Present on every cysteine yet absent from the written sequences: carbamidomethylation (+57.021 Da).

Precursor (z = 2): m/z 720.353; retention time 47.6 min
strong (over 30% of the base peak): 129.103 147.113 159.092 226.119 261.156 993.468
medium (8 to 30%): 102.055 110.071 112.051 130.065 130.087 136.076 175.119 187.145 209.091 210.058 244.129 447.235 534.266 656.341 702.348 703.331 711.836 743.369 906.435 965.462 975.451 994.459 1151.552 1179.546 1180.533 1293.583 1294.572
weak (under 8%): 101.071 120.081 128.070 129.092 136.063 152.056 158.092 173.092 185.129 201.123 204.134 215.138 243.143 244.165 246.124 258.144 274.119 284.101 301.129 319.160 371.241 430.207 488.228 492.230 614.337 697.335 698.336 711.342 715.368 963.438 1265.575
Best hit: TLRENEYSWNK
Match confidence: confident
Modifications: none
Elemental formula: C63H94N18O21
Theoretical neutral mass: 1438.6841 Da
Share of listed intensity explained: 65%
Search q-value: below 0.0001
Species: Caenorhabditis elegans
Measured neutral mass: 1438.691 Da
Residues the ladder does not order: T1-L2, E4-N5
Explained peaks: 147.113 y(1) +K, 261.156 y(2) +N, 447.235 y(3) +W, 534.266 y(4) +S, 697.335 y(5) +Y, 215.138 b(2) +TL, 371.241 b(3) +R, 614.337 b(5) +EN, 743.369 b(6) +E, 906.435 b(7) +Y, 993.468 b(8) +S, 1179.546 b(9) +W, 1293.583 b(10) +N, 129.103 y(1)-H2O, 130.087 y(1)-NH3, 243.143 y(2)-H2O, 244.129 y(2)-NH3, 430.207 y(3)-NH3, 975.451 b(8)-H2O, 488.228 b(8)-H2O++, 187.145 a(2), 1151.552 a(9), 711.342 p-H2O++, 711.836 p-NH3++, 246.124 int(SW-CO), 274.119 int(SW), 301.129 int(WN), 102.055 imm E, 136.076 imm Y, 159.092 imm W

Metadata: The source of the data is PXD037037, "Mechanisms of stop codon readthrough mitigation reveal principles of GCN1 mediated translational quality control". The study's record names Caenorhabditis elegans and Homo sapiens. The protease used was trypsin. Spectra from Q Exactive HF, fragmentation method HCD.